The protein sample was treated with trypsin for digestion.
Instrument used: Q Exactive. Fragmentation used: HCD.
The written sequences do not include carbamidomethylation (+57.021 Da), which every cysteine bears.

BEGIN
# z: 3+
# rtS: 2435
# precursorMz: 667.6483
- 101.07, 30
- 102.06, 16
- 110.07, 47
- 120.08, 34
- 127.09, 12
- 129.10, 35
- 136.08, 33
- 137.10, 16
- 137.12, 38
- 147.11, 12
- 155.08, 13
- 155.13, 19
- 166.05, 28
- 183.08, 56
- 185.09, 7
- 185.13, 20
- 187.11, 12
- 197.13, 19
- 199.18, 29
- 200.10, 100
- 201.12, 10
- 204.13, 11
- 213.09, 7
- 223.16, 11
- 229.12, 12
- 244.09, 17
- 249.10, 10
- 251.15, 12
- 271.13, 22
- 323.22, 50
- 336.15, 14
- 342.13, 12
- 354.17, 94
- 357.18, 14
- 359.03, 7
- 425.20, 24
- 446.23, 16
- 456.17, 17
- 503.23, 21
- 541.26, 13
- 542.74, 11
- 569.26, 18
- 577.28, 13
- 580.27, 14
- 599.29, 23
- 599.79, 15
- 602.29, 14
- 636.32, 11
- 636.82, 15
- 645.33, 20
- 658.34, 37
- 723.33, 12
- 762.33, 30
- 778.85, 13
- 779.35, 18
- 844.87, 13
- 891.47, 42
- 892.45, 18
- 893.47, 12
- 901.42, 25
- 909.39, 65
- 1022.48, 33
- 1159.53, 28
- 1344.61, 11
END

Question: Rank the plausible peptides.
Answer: AQLDQTGQHLFCVCGTR(+10) (99%)

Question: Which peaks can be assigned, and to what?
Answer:
mz,ion
200.10,b2
909.39,y7
183.08,b2-17
110.07,immonium H
120.08,immonium F
1022.48,y8
762.33,y6
101.07,immonium Q
1159.53,y9
901.42,y15^2+
503.23,y4
185.13,y1
779.35,y13-17^2+ M+1
357.18,internal QLD
602.29,y5
580.27,y9^2+
844.87,y14^2+
778.85,y13-17^2+
723.33,y12^2+
1344.61,y11